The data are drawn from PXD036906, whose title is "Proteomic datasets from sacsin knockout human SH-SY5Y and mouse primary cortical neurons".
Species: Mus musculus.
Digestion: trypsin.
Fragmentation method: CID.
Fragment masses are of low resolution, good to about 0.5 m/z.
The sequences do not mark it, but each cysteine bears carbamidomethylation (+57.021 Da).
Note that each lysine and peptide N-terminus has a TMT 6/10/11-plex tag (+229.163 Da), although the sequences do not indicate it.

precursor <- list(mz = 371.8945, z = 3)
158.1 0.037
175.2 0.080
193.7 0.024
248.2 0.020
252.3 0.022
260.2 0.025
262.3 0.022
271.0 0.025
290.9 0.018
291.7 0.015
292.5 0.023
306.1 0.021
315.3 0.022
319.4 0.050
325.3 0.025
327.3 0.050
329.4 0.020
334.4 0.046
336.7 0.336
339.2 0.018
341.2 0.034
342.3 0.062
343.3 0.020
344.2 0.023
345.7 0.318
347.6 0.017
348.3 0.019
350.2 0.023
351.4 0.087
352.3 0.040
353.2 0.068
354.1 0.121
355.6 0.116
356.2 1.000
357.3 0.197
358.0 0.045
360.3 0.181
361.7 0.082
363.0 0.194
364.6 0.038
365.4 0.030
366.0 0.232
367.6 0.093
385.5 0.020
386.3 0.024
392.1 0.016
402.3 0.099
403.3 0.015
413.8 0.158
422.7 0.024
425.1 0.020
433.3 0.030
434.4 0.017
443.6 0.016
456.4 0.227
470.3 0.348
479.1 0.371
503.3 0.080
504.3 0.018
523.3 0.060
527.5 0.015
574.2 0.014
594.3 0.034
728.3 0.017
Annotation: 175.2 (y1 +R), 402.3 (y4 +GGL), 503.3 (y5 +T), 252.3 (y5²⁺), 386.3 (b1 +R), 413.8 (b7²⁺), 470.3 (b8²⁺ +L), 158.1 (y1-NH3), 366.0 (precursor-H2O³⁺), 403.3 (y4 iso1), 504.3 (y5 iso1)
Matches:
1) RPGATGGLR (very strong, 99%)
Calculated mass: 1112.6617 Da
Mass error: -0.1 ppm
Share of listed intensity explained: 20%
Cleavages seen: 5 of 8
Organism: Mus musculus
Measured neutral mass: 1112.662 Da